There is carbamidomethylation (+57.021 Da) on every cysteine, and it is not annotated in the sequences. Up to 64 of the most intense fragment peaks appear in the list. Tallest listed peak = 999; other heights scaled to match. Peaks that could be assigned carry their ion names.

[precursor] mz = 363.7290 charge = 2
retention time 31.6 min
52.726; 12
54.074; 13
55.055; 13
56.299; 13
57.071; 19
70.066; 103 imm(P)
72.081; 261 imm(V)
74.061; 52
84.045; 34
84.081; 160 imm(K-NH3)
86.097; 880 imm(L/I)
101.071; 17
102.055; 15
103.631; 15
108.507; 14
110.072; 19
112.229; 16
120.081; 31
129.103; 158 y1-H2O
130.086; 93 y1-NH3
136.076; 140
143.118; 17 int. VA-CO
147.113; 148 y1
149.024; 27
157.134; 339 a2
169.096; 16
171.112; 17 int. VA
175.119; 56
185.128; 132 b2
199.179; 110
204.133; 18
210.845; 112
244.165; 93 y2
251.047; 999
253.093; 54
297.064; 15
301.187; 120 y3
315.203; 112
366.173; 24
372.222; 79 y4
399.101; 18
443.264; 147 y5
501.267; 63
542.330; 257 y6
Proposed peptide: ALVAAGPK
Probability correct: 0.99
PTMs: none | Chemical formula: C33H59N9O9 | Calculated monoisotopic mass: 725.4436 Da | Mass error: -0.2 ppm | Matched intensity: 59% | Bond coverage: 6 of 7 | Measured neutral mass: 725.443 Da | Order not shown by the fragments: A1-L2

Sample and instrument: Sample details: organism: human gut metagenome; material: feces; clinical group: idiopathic REM sleep behaviour disorder. Proteins were proteolysed with trypsin. Acquisition was done on Q Exactive HF.